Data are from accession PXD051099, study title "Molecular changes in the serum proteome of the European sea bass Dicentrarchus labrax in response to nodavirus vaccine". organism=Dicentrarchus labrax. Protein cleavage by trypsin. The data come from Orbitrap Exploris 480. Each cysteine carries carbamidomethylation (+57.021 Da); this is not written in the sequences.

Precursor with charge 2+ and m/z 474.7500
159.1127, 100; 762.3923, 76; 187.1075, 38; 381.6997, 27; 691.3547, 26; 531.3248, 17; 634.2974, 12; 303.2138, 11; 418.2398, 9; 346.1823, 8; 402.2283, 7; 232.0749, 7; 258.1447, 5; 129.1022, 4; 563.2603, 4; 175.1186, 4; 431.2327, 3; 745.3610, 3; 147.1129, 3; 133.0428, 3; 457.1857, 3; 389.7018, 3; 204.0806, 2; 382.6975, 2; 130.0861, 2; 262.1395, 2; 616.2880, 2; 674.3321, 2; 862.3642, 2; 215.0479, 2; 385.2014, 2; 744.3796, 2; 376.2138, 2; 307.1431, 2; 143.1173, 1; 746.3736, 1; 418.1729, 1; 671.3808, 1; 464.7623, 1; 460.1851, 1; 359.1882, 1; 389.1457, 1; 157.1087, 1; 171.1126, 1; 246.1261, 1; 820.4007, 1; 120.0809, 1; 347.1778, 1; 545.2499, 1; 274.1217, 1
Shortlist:
- SVACIDRK | 0.99
Modified residues: only the fixed ones
Chemical formula: C38H69N13O13S
Calculated monoisotopic mass: 947.4859 Da
Share of listed intensity explained: 86%
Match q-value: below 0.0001
Observed mass: 947.485 Da
Residues the ladder does not order: none
Assignments:
159.1127, 100 (a_2); 762.3923, 76 (y_6); 187.1075, 38 (b_2); 381.6997, 27 (y_6²⁺); 691.3547, 26 (y_5); 531.3248, 17 (y_4); 634.2974, 12 (none); 303.2138, 11 (y_2); 418.2398, 9 (y_3); 346.1823, 8 (y_5²⁺); 402.2283, 7 (none); 232.0749, 7 (internal AC); 258.1447, 5 (b_3); 129.1022, 4 (y_1-H2O); 563.2603, 4 (none); 175.1186, 4 (none); 431.2327, 3 (y_7²⁺); 745.3610, 3 (y_6-NH3); 147.1129, 3 (y_1); 133.0428, 3 (imm. C(cam)); 457.1857, 3 (none); 389.7018, 3 (none); 204.0806, 2 (internal AC-CO); 382.6975, 2 (none); 130.0861, 2 (y_1-NH3); 262.1395, 2 (none); 616.2880, 2 (none); 674.3321, 2 (y_5-NH3); 862.3642, 2 (none); 215.0479, 2 (none); 385.2014, 2 (none); 744.3796, 2 (y_6-H2O); 376.2138, 2 (none); 307.1431, 2 (none); 143.1173, 1 (internal VA-CO); 746.3736, 1 (none); 418.1729, 1 (b_4); 671.3808, 1 (none); 464.7623, 1 (none); 460.1851, 1 (internal ACID); 359.1882, 1 (none); 389.1457, 1 (internal CID); 157.1087, 1 (none); 171.1126, 1 (internal VA); 246.1261, 1 (internal CI-CO); 820.4007, 1 (none); 120.0809, 1 (none); 347.1778, 1 (none); 545.2499, 1 (internal CIDR); 274.1217, 1 (internal CI)